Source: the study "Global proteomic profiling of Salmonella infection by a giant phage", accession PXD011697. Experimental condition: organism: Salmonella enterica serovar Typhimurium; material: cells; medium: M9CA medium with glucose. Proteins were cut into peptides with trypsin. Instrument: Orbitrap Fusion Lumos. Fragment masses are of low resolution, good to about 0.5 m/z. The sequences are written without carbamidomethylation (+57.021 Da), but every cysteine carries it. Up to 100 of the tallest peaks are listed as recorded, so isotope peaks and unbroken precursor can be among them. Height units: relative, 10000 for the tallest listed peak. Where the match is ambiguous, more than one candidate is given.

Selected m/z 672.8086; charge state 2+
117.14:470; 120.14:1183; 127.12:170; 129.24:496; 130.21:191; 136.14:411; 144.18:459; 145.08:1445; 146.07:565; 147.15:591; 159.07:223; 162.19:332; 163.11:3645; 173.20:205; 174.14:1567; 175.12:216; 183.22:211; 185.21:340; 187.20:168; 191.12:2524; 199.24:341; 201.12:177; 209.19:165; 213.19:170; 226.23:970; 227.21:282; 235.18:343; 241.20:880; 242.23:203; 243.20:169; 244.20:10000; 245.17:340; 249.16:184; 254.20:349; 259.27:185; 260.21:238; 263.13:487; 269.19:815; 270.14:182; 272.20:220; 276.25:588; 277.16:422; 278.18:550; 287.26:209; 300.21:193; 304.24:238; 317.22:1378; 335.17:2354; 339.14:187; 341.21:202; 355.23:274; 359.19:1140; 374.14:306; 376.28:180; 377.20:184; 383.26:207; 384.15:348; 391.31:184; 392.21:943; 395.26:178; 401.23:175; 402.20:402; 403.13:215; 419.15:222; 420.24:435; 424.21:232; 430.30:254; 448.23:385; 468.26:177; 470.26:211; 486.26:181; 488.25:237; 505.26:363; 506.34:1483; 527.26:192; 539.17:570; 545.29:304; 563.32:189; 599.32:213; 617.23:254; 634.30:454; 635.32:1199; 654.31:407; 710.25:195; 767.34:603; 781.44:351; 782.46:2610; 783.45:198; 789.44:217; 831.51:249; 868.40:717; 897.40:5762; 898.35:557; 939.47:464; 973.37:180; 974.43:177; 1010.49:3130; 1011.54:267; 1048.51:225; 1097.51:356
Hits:
#1 GSW[+3.9949]LDFEFDPK - highly likely, 90%
Mods: oxidation to kynurenine on W3
Calculated mass: 1343.6034 Da
Precursor error: -0.5 ppm
Backbone bonds with an ion: 9 of 10
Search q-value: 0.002
Neutral mass: 1343.603 Da
Residues the ladder does not order: G1-S2
Peak annotations: 117.14 -> a(2) | 120.14 -> imm(F) | 145.08 -> b(2) | 147.15 -> y(1) | 226.23 -> y(2)-18 | 244.20 -> y(2) | 317.22 -> b(3)-18 | 335.17 -> b(3) | 341.21 -> y(3)-18 | 359.19 -> y(3) | 420.24 -> a(4) | 430.30 -> b(4)-18 | 448.23 -> b(4) | 488.25 -> y(4)-18 | 506.34 -> y(4) | 545.29 -> b(5)-18 | 617.23 -> y(5)-18 | 635.32 -> y(5) | 782.46 -> y(6) | 783.45 -> y(6)+i | 897.40 -> y(7) | 898.35 -> y(7)+i | 1010.49 -> y(8) | 1011.54 -> y(8)+i